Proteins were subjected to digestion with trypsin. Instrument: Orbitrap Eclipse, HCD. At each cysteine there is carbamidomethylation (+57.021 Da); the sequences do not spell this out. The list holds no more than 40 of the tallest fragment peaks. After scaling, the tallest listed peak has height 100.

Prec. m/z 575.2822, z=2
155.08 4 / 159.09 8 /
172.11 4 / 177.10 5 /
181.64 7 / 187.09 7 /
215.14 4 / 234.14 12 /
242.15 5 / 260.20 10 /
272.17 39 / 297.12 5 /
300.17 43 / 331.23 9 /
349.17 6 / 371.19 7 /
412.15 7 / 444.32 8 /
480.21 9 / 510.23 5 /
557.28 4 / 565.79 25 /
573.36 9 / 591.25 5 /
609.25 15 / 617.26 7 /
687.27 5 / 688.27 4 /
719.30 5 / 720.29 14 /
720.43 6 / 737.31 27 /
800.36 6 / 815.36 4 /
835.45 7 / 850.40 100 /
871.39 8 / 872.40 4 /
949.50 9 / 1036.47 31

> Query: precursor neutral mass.
Computed: 1148.550 Da. Method: (m/z − 1.00728) × 2.

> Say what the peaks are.
234.14 -> y2 +SK, 349.17 -> y3 +D, 480.21 -> y4 +M, 609.25 -> y5 +E, 737.31 -> y6 +Q, 850.40 -> y7 +L, 1036.47 -> y8 +W, 300.17 -> b2 +IW, 719.30 -> y6-H2O, 720.29 -> y6-NH3, 510.23 -> y8-NH3++, 272.17 -> a2, 242.15 -> internal LQ, 371.19 -> internal LQE, 159.09 -> W immonium

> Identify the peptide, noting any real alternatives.
IWLQEMDSK (0.99)
Further peaks fit a co-eluting peptide: QANDFEIALK/2 at m/z 574.80, with 260.20 -> y2, 331.23 -> y3, 444.32 -> y4, 573.36 -> y5, 720.43 -> y6, 835.45 -> y7, 949.50 -> y8